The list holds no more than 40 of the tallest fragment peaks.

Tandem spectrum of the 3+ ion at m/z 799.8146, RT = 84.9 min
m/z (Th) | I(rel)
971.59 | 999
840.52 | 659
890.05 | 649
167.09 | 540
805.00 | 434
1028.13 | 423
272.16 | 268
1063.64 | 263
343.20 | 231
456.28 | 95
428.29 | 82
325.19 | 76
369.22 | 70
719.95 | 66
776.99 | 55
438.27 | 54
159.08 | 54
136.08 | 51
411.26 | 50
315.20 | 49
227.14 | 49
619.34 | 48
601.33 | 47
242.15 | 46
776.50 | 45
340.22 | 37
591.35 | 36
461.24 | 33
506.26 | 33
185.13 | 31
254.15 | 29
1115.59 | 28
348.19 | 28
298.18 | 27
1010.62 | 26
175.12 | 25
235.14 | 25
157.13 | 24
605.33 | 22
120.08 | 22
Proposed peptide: TGLALYVAGLNALLLLLYRPPR
Estimated probability: 99%
Modified residues: none
Elemental formula: C114H189N29O27
Calculated mass: 2396.4308 Da
Precursor error: -3.7 ppm
Share of listed intensity explained: 85%
Backbone bonds with an ion: 12 of 21
From protein: Protein-S-isoprenylcysteine O-methyltransferase (ICMT, O60725)
Position in protein: 42-63
Ion assignments: 136.08 -> Imm-Y, 157.13 -> int(LA-CO), 159.08 -> b2, 175.12 -> y1, 185.13 -> int(LA), 242.15 -> int(GLA), 254.15 -> b3-H2O, 272.16 -> b3, 315.20 -> a4, 325.19 -> b4-H2O, 343.20 -> b4, 348.19 -> int(ALY), 369.22 -> y3, 428.29 -> a5, 438.27 -> b5-H2O, 456.28 -> b5, 591.35 -> a6, 601.33 -> b6-H2O, 619.34 -> b6, 719.95 -> y12(2+), 776.50 -> y13(2+), 776.99 -> y13(2+) 13C, 805.00 -> y14(2+), 840.52 -> y15(2+), 890.05 -> y16(2+), 971.59 -> y17(2+), 1028.13 -> y18(2+), 1063.64 -> b20(2+)

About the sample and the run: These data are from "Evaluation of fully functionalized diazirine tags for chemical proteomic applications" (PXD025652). The biological source of the sample is Homo sapiens. The proteins underwent trypsin digestion. Spectra were acquired by HCD fragmentation; the instrument was Orbitrap Fusion Lumos.